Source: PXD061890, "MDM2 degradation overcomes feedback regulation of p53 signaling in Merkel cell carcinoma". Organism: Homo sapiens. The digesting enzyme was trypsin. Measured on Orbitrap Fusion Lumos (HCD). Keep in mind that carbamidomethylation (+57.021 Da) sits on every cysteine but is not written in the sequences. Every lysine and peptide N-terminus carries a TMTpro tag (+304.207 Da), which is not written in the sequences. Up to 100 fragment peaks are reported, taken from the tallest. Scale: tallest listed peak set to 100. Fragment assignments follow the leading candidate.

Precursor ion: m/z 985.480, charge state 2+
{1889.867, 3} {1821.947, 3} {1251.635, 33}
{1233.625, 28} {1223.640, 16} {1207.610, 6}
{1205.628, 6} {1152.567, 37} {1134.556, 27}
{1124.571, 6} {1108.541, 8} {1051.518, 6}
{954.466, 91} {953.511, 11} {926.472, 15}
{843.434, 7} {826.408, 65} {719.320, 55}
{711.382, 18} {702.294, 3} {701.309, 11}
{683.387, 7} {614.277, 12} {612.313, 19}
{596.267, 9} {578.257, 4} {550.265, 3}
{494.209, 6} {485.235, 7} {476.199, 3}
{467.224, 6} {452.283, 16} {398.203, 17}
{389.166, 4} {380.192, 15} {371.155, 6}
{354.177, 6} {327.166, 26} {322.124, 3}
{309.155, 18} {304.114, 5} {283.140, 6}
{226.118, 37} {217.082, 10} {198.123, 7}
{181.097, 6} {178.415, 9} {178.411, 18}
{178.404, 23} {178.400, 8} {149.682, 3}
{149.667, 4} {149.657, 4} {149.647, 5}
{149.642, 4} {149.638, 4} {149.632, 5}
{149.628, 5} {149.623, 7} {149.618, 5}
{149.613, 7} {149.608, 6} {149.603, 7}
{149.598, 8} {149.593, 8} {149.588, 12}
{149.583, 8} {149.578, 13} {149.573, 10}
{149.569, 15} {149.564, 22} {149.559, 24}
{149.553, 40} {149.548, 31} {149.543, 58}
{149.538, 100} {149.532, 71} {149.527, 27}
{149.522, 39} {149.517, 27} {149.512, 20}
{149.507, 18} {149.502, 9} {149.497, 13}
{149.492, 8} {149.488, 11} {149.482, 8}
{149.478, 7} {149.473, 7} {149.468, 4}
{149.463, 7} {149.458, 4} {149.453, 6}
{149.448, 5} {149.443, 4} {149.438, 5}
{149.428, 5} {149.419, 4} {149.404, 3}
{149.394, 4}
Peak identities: [(322.124, "y(3) +SES"), (494.209, "y(5) +TA"), (719.320, "y(7) +PQ"), (452.283, "b(1) +F"), (612.313, "b(2) +C"), (711.382, "b(3) +V"), (826.408, "b(4) +D"), (954.466, "b(5) +Q"), (1051.518, "b(6) +P"), (1152.567, "b(7) +T"), (1251.635, "b(8) +V"), (217.082, "y(2)-H2O"), (304.114, "y(3)-H2O"), (476.199, "y(5)-H2O"), (701.309, "y(7)-H2O"), (702.294, "y(7)-NH3"), (1134.556, "b(7)-H2O"), (1233.625, "b(8)-H2O"), (683.387, "a(3)"), (926.472, "a(5)"), (1124.571, "a(7)"), (1223.640, "a(8)"), (309.155, "QPT-H2O internal"), (327.166, "QPT internal"), (389.166, "TASE internal"), (398.203, "PQTA internal"), (485.235, "PQTAS internal"), (614.277, "PQTASE internal")]
Leading candidate: FCVDQPTVPQTASES (0.99)
Chemical formula: C78[13C]7H133N19[15N]2O30S
Bonds covered: 10 of 14
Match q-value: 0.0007
Protein match: B-cell CLL/lymphoma 7 protein family member B (BCL7B, Q9BQE9)
Protein's organism: Homo sapiens
Neutral mass: 1968.945 Da